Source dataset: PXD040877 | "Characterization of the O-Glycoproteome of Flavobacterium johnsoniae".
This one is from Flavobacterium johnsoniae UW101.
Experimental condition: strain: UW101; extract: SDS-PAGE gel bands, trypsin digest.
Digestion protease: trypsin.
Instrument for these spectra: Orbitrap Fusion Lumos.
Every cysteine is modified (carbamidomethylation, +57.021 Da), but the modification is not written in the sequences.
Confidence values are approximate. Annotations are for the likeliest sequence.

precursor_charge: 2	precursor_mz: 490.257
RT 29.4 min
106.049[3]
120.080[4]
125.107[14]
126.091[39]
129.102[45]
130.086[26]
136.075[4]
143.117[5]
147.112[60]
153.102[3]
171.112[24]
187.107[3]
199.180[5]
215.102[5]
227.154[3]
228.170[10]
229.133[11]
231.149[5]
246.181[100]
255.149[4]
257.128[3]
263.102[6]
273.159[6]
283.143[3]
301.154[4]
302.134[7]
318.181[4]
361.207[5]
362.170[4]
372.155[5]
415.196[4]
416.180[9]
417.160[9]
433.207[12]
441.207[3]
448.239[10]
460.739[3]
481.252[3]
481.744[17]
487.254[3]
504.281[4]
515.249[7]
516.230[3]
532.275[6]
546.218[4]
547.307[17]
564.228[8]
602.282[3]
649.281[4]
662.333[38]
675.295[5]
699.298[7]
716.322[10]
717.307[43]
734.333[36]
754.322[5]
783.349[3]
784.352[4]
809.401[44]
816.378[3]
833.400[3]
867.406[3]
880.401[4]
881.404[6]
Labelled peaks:
246.181 y2
147.112 y1
129.102 y1-H2O
809.401 y7
717.307 b6-NH3
662.333 y6
734.333 b6
130.086 y1-NH3
171.112 b1
481.744 p-NH3^2
547.307 y5
433.207 b3
716.322 b6-H2O
448.239 y4
228.170 y2-H2O
417.160 int(DVSD)
416.180 b3-NH3
515.249 b4-NH3
302.134 int(DVS)
532.275 b4
263.102 int(FD)
143.117 a1
361.207 y3
215.102 int(DV)
120.080 immonium F
301.154 b2-NH3
415.196 b3-H2O
318.181 b2
362.170 int(FDV)
504.281 a4
187.107 int(VS)
602.282 b5-NH3
481.252 p-H2O^2
833.400 b7
816.378 b7-NH3
Top hit: (+42.01)-KFDVSDVK
Estimated confidence: 90%
Other contenders: nothing close
Elemental formula: C44H70N10O15; Calculated monoisotopic mass: 978.5022 Da; Explained intensity: 78%; Bond coverage: 7 of 7; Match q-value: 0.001; Organism: Flavobacterium johnsoniae; Neutral mass: 978.499 Da